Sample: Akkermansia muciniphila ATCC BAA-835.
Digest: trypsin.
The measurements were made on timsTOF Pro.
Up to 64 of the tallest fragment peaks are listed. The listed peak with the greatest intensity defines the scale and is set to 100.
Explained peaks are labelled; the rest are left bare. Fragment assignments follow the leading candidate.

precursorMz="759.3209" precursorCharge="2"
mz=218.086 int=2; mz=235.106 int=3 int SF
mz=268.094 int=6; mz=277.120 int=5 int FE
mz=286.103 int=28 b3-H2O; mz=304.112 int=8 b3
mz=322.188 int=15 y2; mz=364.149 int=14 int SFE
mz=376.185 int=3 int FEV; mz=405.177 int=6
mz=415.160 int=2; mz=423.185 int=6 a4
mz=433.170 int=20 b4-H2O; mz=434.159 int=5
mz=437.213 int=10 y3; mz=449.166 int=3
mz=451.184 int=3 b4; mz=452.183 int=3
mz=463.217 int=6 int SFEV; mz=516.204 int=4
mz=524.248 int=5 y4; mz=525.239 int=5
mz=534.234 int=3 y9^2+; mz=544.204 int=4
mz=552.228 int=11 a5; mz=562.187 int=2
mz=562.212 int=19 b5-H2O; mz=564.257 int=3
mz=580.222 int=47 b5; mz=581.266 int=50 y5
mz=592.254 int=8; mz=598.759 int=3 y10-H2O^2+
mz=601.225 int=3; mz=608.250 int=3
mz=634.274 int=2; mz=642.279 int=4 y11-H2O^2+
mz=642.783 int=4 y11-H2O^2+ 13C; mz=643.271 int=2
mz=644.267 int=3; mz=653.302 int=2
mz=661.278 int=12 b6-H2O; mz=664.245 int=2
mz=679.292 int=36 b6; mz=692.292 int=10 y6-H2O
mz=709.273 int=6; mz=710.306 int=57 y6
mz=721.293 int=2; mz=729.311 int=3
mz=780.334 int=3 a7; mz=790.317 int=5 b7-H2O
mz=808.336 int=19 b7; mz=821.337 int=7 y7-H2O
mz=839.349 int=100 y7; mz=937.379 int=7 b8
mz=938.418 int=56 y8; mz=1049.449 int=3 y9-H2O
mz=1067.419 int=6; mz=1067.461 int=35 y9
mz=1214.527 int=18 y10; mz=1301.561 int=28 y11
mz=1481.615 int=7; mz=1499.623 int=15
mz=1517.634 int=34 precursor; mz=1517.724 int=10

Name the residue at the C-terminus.
Arginine, R.

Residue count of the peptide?
Number of residues: 13.

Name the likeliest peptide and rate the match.
DTSFEVEEGSDFR
How sure: 99%
Not ruled out: none